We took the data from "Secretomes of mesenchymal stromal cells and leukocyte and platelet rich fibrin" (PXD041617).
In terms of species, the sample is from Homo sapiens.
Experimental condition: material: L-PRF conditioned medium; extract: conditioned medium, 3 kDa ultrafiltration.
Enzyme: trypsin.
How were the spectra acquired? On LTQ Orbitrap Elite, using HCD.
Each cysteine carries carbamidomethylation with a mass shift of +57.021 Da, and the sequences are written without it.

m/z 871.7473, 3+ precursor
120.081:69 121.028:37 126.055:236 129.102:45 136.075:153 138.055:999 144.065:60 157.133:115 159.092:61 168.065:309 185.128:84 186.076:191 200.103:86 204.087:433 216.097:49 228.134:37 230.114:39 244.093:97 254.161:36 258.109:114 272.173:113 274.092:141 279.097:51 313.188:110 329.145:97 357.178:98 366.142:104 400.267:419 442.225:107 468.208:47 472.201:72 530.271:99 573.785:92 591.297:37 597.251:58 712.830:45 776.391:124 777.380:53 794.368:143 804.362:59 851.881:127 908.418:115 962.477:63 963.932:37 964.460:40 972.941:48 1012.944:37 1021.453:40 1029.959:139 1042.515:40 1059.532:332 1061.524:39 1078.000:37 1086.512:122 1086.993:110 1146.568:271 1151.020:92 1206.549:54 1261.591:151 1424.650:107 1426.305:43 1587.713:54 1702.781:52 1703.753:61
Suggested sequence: IAQELNELDYYDSPSVNARCQK - 99%
Modifications: only the fixed ones | Calculated mass: 2612.2177 Da | Mass error: +0.9 ppm | Explained intensity: 43% | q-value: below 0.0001 | From protein: Alpha-actinin-1 (ACTN1, P12814) | Species: Homo sapiens | Termini: one end was not made by the enzyme | Residues the ladder does not order: I1-A2, S15-V16, N17-A18, R19-K22
Identified fragments:
y1-H2O 129.10
Imm-Y 136.08
a2 157.13
b2 185.13
b3 313.19
AQE internal 329.15
ELN internal 357.18
b4 442.23
NELD internal 472.20
y9(2+) 530.27
y10(2+) 573.79
y4 591.30
y12(2+) 712.83
y6 776.39
y13(2+) 794.37
y14(2+) 851.88
y15(2+) 908.42
y8 962.48
y16-H2O(2+) 963.93
y16(2+) 972.94
y17-NH3(2+) 1021.45
y17(2+) 1029.96
y9-NH3 1042.52
y9 1059.53
y18-NH3(2+) 1078.00
y18(2+) 1086.51
y10 1146.57
y19(2+) 1151.02
y20-NH3(2+) 1206.55
y11 1261.59
y12 1424.65
y13 1587.71